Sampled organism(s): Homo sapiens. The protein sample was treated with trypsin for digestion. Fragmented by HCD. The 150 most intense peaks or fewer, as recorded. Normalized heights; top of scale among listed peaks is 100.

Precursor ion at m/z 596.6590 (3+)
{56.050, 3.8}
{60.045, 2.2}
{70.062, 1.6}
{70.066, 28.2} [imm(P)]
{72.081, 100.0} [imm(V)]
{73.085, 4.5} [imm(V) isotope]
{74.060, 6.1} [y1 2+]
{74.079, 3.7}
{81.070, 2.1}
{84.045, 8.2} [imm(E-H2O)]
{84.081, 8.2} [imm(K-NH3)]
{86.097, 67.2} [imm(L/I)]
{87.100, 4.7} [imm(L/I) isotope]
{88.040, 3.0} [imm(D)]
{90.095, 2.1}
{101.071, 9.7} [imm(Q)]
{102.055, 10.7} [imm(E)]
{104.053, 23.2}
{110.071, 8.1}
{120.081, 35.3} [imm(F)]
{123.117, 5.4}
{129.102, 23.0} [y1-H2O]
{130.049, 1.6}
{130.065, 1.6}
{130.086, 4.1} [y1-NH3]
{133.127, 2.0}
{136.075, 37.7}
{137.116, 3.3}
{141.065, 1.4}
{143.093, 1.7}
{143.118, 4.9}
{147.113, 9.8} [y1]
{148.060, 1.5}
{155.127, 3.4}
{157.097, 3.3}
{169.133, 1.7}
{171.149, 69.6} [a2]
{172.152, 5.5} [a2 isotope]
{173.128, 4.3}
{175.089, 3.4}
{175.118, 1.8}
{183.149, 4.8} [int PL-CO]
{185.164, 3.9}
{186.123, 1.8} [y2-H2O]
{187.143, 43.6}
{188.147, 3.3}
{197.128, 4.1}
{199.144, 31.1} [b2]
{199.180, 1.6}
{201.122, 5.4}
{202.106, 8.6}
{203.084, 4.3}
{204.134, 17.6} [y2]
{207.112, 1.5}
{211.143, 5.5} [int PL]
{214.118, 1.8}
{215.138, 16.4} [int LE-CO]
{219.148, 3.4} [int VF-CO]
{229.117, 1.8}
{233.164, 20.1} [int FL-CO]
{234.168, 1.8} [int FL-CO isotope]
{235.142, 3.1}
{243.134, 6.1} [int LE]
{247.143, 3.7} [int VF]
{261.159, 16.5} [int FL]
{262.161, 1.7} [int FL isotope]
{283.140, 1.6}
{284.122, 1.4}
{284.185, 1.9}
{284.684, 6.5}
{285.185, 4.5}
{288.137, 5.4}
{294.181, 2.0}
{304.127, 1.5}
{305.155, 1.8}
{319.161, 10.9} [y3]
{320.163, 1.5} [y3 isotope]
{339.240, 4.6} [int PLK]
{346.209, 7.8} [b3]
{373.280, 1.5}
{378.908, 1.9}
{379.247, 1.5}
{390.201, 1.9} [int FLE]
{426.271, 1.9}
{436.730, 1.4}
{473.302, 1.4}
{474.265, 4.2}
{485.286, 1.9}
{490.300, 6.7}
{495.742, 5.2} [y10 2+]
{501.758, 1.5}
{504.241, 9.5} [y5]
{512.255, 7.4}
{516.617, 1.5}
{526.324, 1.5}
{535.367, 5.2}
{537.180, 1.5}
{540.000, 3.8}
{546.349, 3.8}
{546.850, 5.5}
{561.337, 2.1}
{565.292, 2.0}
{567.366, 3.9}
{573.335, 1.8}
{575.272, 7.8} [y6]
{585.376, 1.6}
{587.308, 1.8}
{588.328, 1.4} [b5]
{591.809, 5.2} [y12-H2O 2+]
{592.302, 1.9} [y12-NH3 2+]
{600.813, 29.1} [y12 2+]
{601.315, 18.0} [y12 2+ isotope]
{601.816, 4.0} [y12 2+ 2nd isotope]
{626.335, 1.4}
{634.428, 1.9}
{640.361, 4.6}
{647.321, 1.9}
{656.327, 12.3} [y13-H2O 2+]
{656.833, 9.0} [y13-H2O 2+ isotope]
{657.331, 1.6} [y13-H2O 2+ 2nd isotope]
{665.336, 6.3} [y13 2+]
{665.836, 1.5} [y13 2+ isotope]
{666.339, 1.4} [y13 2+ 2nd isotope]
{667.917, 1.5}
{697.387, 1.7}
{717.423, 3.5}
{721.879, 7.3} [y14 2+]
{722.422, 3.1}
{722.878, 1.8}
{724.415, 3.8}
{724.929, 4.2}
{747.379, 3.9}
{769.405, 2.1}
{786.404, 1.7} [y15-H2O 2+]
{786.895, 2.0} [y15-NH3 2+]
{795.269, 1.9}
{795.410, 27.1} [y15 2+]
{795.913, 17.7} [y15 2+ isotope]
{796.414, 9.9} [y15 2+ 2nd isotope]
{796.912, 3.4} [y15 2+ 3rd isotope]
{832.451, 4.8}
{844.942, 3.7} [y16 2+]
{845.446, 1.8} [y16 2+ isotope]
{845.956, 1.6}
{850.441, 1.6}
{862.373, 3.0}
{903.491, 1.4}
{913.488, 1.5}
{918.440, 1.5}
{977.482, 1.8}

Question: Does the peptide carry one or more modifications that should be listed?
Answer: Yes, list deamidation on N15.

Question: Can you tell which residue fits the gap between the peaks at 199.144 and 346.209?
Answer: A gap of 147.065 fits phenylalanine (F), residue mass 147.068.

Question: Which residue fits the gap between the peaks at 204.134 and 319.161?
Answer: A residue mass of 115.027, that of asparagine (N) with deamidation, matches the observed gap of 115.027.

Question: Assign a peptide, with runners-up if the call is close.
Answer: VVFLEPLKDTAAGQN[Deamidated]GK (confidence 0.99)